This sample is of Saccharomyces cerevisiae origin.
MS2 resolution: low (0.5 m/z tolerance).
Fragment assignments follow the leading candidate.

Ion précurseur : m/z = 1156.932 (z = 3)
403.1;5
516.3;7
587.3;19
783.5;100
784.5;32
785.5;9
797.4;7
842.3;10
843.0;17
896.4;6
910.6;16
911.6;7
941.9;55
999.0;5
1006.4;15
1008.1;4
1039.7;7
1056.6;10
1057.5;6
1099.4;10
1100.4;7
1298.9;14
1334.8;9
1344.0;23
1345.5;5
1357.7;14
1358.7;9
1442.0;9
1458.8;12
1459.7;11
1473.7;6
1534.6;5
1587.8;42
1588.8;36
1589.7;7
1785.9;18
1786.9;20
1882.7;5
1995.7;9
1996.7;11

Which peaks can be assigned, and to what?
y7 783.5 | b15++ or y16++ 941.9 | b12 1587.8 | b12 13C 1588.8 | y7 13C 784.5 | b21++ 1344.0 | b14 13C 1786.9 | y5 587.3 | b14 1785.9 | b6 910.6 | y17++ 1006.4 | b10 1357.7 | b11 1458.8 | b11 13C 1459.7 | y9 or y18++ 1056.6 | y14++ 842.3 | b10 13C 1358.7 | b23++ 1442.0 | b21-H2O++ 1334.8 | y4 516.3 | b6 13C 911.6 | b7 1039.7 | b5 797.4 | y8 896.4 | y12 1473.7 | y11 1345.5 | b16++ 999.0 | y3 403.1

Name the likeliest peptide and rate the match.
(tmt)-LLNNLIENGFTEPTPIQC(cam)EC(cam)IPVALNNR
Conf.: very strong, 99%

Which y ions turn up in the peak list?
y3, y4, y5, y7, y8, y11, y12, y14 and y17.